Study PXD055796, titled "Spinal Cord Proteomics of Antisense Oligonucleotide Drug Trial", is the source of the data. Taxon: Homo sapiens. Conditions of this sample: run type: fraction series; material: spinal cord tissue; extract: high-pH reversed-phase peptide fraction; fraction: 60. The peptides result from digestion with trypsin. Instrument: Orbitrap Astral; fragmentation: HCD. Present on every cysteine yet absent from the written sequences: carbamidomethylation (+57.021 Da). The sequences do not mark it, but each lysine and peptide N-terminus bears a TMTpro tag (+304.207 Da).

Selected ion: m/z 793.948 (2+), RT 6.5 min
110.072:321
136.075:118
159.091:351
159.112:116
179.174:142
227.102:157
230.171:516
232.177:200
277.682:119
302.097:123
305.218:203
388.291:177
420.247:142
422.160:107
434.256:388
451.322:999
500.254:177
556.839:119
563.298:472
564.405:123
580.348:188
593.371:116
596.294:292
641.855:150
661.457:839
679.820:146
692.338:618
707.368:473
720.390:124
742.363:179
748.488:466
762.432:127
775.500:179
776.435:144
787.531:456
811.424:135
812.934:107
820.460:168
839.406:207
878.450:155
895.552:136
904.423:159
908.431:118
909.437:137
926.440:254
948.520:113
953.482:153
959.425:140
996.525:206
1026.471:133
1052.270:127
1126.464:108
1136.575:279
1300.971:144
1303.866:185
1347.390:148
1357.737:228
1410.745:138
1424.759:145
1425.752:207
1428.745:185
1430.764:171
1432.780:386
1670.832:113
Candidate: EEEFSPLK
Probability: 99%
Lower-ranked matches: none
Modified residues: only the fixed ones; Bond coverage: 7 of 7; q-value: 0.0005; Precursor neutral mass: 1585.881 Da; Stretches of unproven order: none
Assigned peaks: y1 at 451.322, y3 at 661.457, b3 at 692.338, b2 at 563.298, y4 at 748.488, b1 at 434.256, b7 at 1136.575, b5 at 926.440, b4 at 839.406, b5-H2O isotope at 909.437, y5 at 895.552, y2 at 564.405, b5-H2O at 908.431